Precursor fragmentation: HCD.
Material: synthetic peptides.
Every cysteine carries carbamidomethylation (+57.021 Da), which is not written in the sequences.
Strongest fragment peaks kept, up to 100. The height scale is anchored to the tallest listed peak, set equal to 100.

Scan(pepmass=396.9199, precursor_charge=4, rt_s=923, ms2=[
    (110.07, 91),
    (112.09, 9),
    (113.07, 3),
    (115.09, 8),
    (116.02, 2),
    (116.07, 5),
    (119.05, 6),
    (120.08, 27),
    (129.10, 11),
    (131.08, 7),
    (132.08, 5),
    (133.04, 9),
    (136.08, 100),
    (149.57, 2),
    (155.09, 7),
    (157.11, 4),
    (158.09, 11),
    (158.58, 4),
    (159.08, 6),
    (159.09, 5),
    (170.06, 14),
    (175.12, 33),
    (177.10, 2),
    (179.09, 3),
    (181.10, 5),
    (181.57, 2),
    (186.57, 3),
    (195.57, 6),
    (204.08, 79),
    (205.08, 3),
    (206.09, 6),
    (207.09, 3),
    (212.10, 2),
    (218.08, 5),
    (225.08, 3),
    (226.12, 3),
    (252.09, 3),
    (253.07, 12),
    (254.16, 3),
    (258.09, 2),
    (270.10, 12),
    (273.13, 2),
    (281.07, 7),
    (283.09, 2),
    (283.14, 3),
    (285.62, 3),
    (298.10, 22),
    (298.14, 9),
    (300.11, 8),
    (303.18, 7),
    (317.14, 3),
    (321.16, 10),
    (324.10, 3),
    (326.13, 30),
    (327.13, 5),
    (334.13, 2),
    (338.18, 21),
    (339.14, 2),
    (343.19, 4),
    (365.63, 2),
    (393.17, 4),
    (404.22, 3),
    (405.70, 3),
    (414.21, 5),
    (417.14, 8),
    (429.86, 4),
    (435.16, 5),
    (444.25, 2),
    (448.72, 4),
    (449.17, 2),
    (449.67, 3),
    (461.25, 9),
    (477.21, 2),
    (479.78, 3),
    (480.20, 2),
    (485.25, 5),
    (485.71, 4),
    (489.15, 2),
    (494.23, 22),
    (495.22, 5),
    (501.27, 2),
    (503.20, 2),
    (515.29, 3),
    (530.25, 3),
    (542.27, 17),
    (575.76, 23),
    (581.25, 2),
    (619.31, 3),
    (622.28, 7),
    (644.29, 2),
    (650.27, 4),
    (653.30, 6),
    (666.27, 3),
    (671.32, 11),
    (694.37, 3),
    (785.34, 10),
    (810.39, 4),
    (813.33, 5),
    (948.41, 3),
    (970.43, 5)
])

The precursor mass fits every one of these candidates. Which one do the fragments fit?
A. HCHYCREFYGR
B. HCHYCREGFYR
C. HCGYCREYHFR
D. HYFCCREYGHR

B, which is HCHYCREGFYR. Matching the b and y ions to the spectrum gives 11 for A, 13 for B, 4 for C and 1 for D.

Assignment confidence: almost certain
Explained peaks:
- 175.12: y1
- 338.18: y2
- 485.25: y3
- 542.27: y4
- 671.32: y5
- 414.21: y6(2+)
- 494.23: y7(2+)
- 575.76: y8(2+)
- 644.29: y9(2+)
- 429.86: y9(3+)
- 298.10: b2
- 435.16: b3
- 218.08: b3(2+)
- 157.11: y1-H2O
- 158.09: y1-NH3
- 321.16: y2-NH3
- 653.30: y5-H2O
- 810.39: y6-NH3
- 405.70: y6-NH3(2+)
- 970.43: y7-NH3
- 485.71: y7-NH3(2+)
- 417.14: b3-H2O
- 449.17: b6-NH3(2+)
- 270.10: a2
- 317.14: internal-CR
- 324.10: internal-YC
- 480.20: internal-YCR
- 503.20: internal-CREG
- 110.07: imm H
- 112.09: imm R-NH3
- 120.08: imm F
- 133.04: imm C(cam)
- 136.08: imm Y
Another precursor seems to contribute: WRPQGTGTGAR (3+), giving y3 303.18, b2 343.19, y4 404.22, y5 461.25, y7 619.31